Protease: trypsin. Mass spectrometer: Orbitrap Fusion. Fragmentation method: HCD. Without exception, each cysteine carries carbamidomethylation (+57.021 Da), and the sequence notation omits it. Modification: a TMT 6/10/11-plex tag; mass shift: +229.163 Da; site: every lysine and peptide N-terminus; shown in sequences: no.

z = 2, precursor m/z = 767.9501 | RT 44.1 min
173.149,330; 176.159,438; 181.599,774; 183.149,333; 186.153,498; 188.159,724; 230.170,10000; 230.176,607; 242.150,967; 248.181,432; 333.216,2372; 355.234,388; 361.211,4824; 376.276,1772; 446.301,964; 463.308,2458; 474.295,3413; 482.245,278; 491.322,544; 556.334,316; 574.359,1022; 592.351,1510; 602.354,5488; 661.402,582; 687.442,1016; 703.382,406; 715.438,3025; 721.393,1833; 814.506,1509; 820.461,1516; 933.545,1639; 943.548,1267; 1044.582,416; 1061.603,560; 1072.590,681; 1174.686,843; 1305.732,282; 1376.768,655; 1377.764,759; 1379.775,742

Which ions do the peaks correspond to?
mz,ion
230.170,cleaved tag
242.150,int LQ
333.216,a1
355.234,int LQL
361.211,b1
376.276,y1
446.301,a2
463.308,y2
474.295,b2
574.359,a3
592.351,y3
602.354,b3
687.442,a4
703.382,y4-H2O
715.438,b4
721.393,y4
814.506,b5
820.461,y5
933.545,y6
943.548,b6
1044.582,y7-NH3
1061.603,y7
1072.590,b7
1174.686,y8

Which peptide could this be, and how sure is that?
MLQLVEESK (confidence 0.99)

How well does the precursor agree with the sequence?
The theoretical m/z is 767.9494, which gives an error of +0.9 ppm.

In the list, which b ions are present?
b1, b2, b3, b4, b5, b6 and b7.

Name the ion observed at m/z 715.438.
The ion b4 accounts for m/z 715.438: the first 4 residues (MLQL), charge 1+.

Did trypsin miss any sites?
No, none.